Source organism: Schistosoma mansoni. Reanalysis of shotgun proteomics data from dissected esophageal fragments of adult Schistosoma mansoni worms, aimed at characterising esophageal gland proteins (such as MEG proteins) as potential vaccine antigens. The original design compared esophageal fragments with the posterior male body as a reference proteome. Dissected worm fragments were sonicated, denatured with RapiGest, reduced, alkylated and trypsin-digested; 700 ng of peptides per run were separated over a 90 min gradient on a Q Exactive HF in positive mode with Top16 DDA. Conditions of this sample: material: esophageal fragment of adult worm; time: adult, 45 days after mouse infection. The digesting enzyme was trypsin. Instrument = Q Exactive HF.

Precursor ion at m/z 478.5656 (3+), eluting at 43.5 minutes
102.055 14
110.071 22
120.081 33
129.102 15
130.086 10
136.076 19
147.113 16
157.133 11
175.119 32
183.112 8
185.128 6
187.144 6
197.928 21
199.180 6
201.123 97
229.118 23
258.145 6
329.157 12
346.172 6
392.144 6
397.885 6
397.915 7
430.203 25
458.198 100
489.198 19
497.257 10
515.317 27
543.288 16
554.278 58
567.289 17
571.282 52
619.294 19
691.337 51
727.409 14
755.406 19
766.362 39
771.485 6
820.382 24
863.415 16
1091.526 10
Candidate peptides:
1. [Carbamidomethyl]-RDEIPFEDVEK | likely, 70%
2. anything else | unlikely, 30%
Peak annotations: y1+ 147.11 | y5+ 619.29 | y6+ 766.36 | y7+ 863.42 | b2+ 329.16 | b3+ 458.20 | b4+ 571.28 | y1-H2O+ 129.10 | y1-NH3+ 130.09 | y2-H2O+ 258.15 | a3+ 430.20 | a4+ 543.29 | internal-FED 392.14 | internal-PFED 489.20 | Imm-E 102.06 | Imm-F 120.08